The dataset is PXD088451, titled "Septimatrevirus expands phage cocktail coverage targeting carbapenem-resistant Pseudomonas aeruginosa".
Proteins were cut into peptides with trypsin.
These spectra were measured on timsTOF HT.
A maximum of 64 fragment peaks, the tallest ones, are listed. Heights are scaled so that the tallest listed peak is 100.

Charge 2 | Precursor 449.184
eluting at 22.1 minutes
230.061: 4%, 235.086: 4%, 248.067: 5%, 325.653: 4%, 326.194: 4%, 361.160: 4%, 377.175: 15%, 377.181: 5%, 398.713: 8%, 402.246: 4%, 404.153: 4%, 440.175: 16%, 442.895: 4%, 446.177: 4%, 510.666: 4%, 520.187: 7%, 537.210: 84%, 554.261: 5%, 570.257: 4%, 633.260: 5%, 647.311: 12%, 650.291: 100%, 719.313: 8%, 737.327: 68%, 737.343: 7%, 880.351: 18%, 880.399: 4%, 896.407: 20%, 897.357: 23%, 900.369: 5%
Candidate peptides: {"C(cam)SLC(cam)SDR": "high, 98%"}
Elemental formula: C32H56N12O14S2 | Calculated mass: 896.3480 Da | Intensity explained: 75% | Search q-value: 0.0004 | Precursor neutral mass: 896.353 Da | Residues whose order the peaks leave open: S5-R7
Peaks accounted for:
230.061: 4% b2-H2O, 235.086: 4% ?, 248.067: 5% b2, 325.653: 4% y5(2+), 326.194: 4% ?, 361.160: 4% b3, 377.175: 15% y3, 377.181: 5% ?, 398.713: 8% ?, 402.246: 4% ?, 404.153: 4% ?, 440.175: 16% prec-H2O(2+), 442.895: 4% ?, 446.177: 4% ?, 510.666: 4% ?, 520.187: 7% y4-NH3, 537.210: 84% y4, 554.261: 5% ?, 570.257: 4% ?, 633.260: 5% y5-NH3, 647.311: 12% ?, 650.291: 100% y5, 719.313: 8% y6-H2O, 737.327: 68% y6, 737.343: 7% ?, 880.351: 18% ?, 880.399: 4% ?, 896.407: 20% ?, 897.357: 23% prec, 900.369: 5% ?